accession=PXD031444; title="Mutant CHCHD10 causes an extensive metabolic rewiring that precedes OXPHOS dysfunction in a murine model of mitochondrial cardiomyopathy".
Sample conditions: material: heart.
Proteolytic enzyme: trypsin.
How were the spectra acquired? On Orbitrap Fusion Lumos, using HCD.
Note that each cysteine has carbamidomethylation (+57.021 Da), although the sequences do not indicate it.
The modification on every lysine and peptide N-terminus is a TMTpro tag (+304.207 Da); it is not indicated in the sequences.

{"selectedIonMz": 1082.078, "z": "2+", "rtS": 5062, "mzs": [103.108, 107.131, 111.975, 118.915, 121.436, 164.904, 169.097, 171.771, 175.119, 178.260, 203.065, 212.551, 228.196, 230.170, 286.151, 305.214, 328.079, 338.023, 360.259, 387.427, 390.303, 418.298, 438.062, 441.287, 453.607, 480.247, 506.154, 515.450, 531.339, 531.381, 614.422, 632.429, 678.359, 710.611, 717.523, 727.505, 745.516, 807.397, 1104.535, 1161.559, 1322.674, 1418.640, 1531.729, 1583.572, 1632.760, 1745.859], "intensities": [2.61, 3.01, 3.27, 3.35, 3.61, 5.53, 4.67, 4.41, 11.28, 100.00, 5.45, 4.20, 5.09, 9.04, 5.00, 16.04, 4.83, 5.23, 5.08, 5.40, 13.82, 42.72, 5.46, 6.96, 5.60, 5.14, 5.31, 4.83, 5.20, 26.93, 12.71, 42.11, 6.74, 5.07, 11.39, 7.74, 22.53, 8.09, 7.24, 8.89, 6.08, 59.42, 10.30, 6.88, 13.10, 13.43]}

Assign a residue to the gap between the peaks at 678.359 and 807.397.
Delta = 129.038; match: glutamate (E) (residue mass 129.043).

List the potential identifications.
LLTLPCGPAEEEFVQR, probability 99%

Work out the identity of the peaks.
{"y1": 175.119, "y5": 678.359, "y6": 807.397, "y9": 1104.535, "y10": 1161.559, "y12": 1418.640, "y13": 1531.729, "y14": 1632.760, "y15": 1745.859, "b1": 418.298, "b2": 531.381, "b3": 632.429, "b4": 745.516, "y2-NH3": 286.151, "b3-H2O": 614.422, "b4-H2O": 727.505, "a1": 390.303, "a4": 717.523, "internal PA": 169.097, "intact tag": 305.214}

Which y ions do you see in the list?
y1, y5, y6, y9, y10, y12, y13, y14 and y15.

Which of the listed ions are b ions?
b1, b2, b3 and b4.

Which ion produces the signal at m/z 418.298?
Ion b1 is the peak at m/z 418.298: the first residue (L), charge 1+.